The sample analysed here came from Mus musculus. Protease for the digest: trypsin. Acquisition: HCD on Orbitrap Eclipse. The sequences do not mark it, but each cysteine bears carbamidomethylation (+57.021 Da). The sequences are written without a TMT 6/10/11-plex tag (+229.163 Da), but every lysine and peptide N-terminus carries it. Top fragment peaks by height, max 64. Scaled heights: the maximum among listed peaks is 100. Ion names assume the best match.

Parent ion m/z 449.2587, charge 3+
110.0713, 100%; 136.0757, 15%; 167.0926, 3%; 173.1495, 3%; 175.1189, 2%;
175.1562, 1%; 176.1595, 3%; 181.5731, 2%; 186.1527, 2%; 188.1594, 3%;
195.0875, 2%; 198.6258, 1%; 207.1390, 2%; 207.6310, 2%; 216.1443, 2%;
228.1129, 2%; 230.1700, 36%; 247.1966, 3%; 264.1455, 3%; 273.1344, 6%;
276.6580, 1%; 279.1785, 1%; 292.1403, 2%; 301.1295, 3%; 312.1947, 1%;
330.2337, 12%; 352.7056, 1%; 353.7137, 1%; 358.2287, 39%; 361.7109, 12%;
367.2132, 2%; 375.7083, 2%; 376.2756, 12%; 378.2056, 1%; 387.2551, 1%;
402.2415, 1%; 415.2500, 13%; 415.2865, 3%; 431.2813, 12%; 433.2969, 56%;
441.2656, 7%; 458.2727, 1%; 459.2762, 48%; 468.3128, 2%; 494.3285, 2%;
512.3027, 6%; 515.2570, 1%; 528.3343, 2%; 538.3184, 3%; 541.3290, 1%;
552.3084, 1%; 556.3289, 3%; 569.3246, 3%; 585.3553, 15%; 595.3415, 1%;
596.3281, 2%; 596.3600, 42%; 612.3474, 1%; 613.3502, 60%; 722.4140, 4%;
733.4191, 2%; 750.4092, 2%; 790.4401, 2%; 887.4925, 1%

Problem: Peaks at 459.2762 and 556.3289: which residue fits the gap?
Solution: The difference is 97.0527, which corresponds to proline (P), residue mass 97.0528.

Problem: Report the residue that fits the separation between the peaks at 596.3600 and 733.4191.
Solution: Observed difference: 137.0591. Matching residue: histidine (H). Residue mass: 137.0589.

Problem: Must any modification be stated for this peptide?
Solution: No modification to report.

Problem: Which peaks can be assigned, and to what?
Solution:
m/z 376.2756: y1
m/z 433.2969: y2
m/z 596.3600: y3
m/z 733.4191: y4
m/z 367.2132: y4²⁺
m/z 790.4401: y5
m/z 887.4925: y6
m/z 358.2287: b1
m/z 459.2762: b2
m/z 556.3289: b3
m/z 613.3502: b4
m/z 750.4092: b5
m/z 375.7083: b5²⁺
m/z 415.2865: y2-H2O
m/z 441.2656: b2-H2O
m/z 538.3184: b3-H2O
m/z 595.3415: b4-H2O
m/z 596.3281: b4-NH3
m/z 330.2337: a1
m/z 431.2813: a2
m/z 528.3343: a3
m/z 585.3553: a4
m/z 722.4140: a5
m/z 167.0926: int. GH-CO
m/z 195.0875: int. GH
m/z 273.1344: int. HY-CO
m/z 292.1403: int. PGH
m/z 301.1295: int. HY
m/z 110.0713: Imm-H
m/z 136.0757: Imm-Y
m/z 230.1700: whole tag

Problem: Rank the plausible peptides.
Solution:
1) QTPGHYGK (99%)